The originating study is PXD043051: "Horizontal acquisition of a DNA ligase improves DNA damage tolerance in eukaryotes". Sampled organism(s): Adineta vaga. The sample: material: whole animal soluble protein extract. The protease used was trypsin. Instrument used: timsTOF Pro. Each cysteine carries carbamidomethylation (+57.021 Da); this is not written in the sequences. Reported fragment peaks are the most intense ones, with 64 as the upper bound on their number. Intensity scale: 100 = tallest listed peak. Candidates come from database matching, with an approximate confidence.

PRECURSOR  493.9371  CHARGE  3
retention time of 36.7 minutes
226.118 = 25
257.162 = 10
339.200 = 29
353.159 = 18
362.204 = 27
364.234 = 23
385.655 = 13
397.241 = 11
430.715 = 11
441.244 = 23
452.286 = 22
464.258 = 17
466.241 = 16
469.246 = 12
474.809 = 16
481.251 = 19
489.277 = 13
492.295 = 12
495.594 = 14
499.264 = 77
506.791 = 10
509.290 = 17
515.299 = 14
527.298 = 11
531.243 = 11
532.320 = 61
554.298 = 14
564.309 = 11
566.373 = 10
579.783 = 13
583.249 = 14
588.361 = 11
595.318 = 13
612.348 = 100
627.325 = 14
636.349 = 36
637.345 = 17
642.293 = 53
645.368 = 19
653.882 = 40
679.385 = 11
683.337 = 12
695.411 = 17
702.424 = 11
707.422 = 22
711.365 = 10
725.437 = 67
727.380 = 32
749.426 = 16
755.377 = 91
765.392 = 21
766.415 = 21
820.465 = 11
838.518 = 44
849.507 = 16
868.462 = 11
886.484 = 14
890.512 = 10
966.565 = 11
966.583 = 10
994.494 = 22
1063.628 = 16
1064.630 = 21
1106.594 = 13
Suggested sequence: [+42.0106]-MDKPQIILHSQK - confident
Modifications: acetylation on the N-terminus
Chemical formula: C65H110N18O19S
Mass error: -1.4 ppm
Explained intensity: 58%
Bond coverage: 7 of 11
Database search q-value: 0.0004
Neutral mass: 1478.789 Da
Order not shown by the fragments: D2-K3, P4-Q5, S10-K12
Matched peaks:
m/z 226.12: PQ internal
m/z 257.16: y2-H2O
m/z 353.16: HSQ internal
m/z 362.20: y3
m/z 364.23: ILH internal
m/z 452.29: PQII internal
m/z 466.24: LHSQ internal
m/z 481.25: y4-H2O
m/z 499.26: y4
m/z 532.32: y9²⁺
m/z 595.32: y5-NH3
m/z 612.35: y5
m/z 642.29: b5
m/z 645.37: y11-NH3²⁺
m/z 653.88: y11²⁺
m/z 707.42: y6-H2O
m/z 725.44: y6
m/z 727.38: a6
m/z 755.38: b6
m/z 838.52: y7
m/z 868.46: b7
m/z 1063.63: y9
m/z 1064.63: y9 13C